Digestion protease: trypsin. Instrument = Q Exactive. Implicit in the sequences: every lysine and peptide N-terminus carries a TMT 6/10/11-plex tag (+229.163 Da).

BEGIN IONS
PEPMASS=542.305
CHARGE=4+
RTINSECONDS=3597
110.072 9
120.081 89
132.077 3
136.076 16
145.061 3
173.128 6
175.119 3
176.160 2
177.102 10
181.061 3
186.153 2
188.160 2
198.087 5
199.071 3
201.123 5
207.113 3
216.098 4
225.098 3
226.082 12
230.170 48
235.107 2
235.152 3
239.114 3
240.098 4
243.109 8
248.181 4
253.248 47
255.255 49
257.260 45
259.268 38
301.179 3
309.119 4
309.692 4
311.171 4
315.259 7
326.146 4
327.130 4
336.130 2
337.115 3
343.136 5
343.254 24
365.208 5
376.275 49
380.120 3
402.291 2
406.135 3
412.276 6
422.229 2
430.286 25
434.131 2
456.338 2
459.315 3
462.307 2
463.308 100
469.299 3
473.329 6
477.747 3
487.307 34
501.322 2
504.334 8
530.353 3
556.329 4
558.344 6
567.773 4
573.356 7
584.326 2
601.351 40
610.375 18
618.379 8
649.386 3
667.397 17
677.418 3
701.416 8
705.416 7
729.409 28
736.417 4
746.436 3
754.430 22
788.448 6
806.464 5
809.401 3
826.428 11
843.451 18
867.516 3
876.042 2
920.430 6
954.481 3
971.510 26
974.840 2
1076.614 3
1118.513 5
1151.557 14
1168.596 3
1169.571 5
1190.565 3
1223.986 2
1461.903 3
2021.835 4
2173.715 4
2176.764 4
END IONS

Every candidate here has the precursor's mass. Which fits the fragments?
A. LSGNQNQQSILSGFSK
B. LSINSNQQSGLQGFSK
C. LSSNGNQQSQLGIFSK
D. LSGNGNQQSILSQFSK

A, that is, LSGNQNQQSILSGFSK. Matching b and y ions: 13 for A, 6 for B, 5 for C and 7 for D.

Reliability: 0.99
Ions assigned: [(376.275, "y1+"), (463.308, "y2+"), (610.375, "y3+"), (667.397, "y4+"), (754.430, "y5+"), (867.516, "y6+"), (343.254, "b1+"), (430.286, "b2+"), (487.307, "b3+"), (601.351, "b4+"), (729.409, "b5+"), (843.451, "b6+"), (971.510, "b7+"), (649.386, "y4-H2O+"), (736.417, "y5-H2O+"), (412.276, "b2-H2O+"), (469.299, "b3-H2O+"), (584.326, "b4-NH3+"), (826.428, "b6-NH3+"), (954.481, "b7-NH3+"), (1168.596, "b9-H2O+"), (1169.571, "b9-NH3+"), (315.259, "a1+"), (402.291, "a2+"), (459.315, "a3+"), (573.356, "a4+"), (701.416, "a5+"), (145.061, "int. SG"), (173.128, "int. SI-CO"), (198.087, "int. QS-H2O"), (201.123, "int. SI"), (207.113, "int. FS-CO"), (216.098, "int. QS"), (235.107, "int. FS"), (243.109, "int. NQ"), (120.081, "immonium F"), (230.170, "whole tag")]